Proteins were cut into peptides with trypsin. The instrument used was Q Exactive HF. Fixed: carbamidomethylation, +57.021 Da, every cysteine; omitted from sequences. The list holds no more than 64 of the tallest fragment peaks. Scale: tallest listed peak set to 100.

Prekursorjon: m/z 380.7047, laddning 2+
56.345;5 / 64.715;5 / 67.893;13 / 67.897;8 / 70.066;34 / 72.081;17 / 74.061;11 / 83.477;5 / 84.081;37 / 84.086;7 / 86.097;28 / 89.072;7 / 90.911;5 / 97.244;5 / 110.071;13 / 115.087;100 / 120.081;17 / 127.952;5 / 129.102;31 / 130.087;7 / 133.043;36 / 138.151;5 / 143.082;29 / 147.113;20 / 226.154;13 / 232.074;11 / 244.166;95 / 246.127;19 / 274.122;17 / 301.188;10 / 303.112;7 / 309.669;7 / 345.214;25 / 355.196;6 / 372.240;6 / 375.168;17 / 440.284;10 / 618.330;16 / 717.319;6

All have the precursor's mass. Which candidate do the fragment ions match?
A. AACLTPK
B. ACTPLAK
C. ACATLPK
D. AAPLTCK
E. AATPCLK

A fits best.

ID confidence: 0.98
What each peak is:
115.087 a2
244.166 y2
84.081 immonium K-NH3
133.043 immonium C(cam)
70.066 immonium P
129.102 y1-H2O
143.082 b2
86.097 immonium L/I
345.214 y3
147.113 y1
246.127 CL-CO internal
274.122 CL internal
375.168 CLT internal
618.330 y5
226.154 y2-H2O
74.061 immonium T
232.074 AC internal
440.284 y4-H2O
130.087 y1-NH3
309.669 y5(2+)
303.112 b3